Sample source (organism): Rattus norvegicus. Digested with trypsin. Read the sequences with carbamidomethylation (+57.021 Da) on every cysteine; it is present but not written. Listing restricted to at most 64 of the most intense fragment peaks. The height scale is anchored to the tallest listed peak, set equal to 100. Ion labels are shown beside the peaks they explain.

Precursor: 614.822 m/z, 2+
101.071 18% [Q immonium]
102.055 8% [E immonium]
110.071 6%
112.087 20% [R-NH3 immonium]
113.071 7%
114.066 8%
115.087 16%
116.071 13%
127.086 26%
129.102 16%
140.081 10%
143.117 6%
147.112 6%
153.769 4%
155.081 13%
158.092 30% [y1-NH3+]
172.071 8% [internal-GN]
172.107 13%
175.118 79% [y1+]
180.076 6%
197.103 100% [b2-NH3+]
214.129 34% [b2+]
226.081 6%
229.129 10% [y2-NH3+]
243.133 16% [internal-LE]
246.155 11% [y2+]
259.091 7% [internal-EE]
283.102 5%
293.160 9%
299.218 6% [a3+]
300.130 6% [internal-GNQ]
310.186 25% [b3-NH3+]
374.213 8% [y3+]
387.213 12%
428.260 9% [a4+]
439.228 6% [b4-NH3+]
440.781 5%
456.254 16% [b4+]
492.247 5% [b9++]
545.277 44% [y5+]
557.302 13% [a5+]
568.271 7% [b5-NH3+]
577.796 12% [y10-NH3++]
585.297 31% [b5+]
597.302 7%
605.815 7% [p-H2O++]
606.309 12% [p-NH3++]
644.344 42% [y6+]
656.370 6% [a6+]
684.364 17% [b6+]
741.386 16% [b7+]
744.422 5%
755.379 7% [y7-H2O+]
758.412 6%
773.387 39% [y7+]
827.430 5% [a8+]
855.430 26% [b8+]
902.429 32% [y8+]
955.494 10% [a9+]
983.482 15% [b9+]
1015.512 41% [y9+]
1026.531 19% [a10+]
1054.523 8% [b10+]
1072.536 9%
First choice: GRLEEVGNQAR
ID confidence: high, 99%
Chemical formula: C49H85N19O18 | Monoisotopic mass: 1227.6320 Da | Share of listed intensity explained: 79% | Cleavages seen: 9 of 10 | Measured neutral mass: 1227.629 Da | Order not fixed by the main ion series: G1-R2